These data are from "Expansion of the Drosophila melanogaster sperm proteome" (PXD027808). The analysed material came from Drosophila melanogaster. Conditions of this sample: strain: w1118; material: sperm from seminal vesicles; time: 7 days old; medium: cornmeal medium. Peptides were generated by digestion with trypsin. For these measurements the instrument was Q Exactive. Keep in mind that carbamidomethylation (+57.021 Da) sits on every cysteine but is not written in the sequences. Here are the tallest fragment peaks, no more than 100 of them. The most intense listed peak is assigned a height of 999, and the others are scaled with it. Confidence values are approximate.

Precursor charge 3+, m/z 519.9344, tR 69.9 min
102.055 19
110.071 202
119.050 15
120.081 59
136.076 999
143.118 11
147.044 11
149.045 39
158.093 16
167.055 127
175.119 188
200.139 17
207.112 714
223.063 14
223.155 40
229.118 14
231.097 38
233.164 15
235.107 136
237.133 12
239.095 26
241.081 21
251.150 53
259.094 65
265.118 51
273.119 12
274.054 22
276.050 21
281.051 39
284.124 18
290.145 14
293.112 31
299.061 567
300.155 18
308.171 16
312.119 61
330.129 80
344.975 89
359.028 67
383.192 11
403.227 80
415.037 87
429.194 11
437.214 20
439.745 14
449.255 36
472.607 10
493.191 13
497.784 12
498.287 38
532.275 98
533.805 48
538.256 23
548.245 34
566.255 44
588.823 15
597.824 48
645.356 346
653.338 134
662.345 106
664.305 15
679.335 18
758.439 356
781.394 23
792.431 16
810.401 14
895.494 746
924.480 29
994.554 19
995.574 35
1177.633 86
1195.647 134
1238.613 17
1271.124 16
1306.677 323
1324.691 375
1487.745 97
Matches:
1. AYEEAVHLLELDR [99%]
Chemical formula: C69H108N18O23 | Error: -1.3 ppm | Intensity explained: 70% | Backbone bonds with an ion: 11 of 12 | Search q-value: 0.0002 | Protein's organism: Drosophila melanogaster
Ions assigned:
| m/z | ion |
|---|---|
| 175.12 | y1 |
| 290.15 | y2 |
| 403.23 | y3 |
| 532.28 | y4 |
| 645.36 | y5 |
| 758.44 | y6 |
| 895.49 | y7 |
| 994.55 | y8 |
| 497.78 | y8²⁺ |
| 597.82 | y10²⁺ |
| 662.35 | y11²⁺ |
| 235.11 | b2 |
| 493.19 | b4 |
| 158.09 | y1-NH3 |
| 273.12 | y2-NH3 |
| 439.75 | y7-NH3²⁺ |
| 1177.63 | y10-NH3 |
| 588.82 | y10-H2O²⁺ |
| 1306.68 | y11-NH3 |
| 653.34 | y11-H2O²⁺ |
| 207.11 | a2 |
| 223.16 | internal HL-CO |
| 229.12 | internal LD |
| 231.10 | internal EE-CO |
| 237.13 | internal VH |
| 241.08 | internal EE-H2O |
| 251.15 | internal HL |
| 259.09 | internal EE |
| 265.12 | internal YE-CO |
| 293.11 | internal YE |
| 300.16 | internal EAV |
| 308.17 | internal AVH |
| 312.12 | internal EEA-H2O |
| 330.13 | internal EEA |
| 429.19 | internal EEAV |
| 437.21 | internal EAVH |
| 102.06 | imm E |
| 110.07 | imm H |
| 136.08 | imm Y |